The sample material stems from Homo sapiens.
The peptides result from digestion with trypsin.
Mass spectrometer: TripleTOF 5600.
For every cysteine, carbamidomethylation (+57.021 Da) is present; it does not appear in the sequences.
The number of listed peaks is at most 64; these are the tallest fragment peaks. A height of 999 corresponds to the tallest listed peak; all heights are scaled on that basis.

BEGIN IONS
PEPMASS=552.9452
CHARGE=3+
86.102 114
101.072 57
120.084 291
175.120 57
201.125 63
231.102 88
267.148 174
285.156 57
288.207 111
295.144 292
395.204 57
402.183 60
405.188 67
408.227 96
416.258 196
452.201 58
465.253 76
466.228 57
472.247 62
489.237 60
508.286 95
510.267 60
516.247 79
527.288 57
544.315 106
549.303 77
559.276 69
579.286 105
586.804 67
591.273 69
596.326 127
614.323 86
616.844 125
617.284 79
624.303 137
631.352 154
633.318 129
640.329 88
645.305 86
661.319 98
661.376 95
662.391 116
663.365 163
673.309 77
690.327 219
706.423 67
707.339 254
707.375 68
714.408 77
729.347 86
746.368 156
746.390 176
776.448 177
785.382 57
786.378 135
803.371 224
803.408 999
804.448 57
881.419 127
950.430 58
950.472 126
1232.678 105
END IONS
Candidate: FFLGNQFGDSQQLR
Confidence in the match: 0.90
Chemical formula: C75H109N21O22 | Error: +4.9 ppm | Explained intensity: 47% | Protein: Dystonin (DST, Q03001) | Organism: Homo sapiens | Precursor neutral mass: 1655.814 Da | Residues whose order the peaks leave open: none
Fragment annotation: 175.120 y1, 267.148 a2, 285.156 int LGN, 288.207 y2, 295.144 b2, 408.227 b3, 416.258 y3, 465.253 b4, 527.288 y4-NH3, 544.315 y4, 579.286 b5, 614.323 y5-NH3, 631.352 y5, 690.327 b6-NH3, 707.339 b6, 729.347 y6-NH3, 746.368 y6, 785.382 y7-H2O, 786.378 y7-NH3, 803.408 y7, 950.472 y8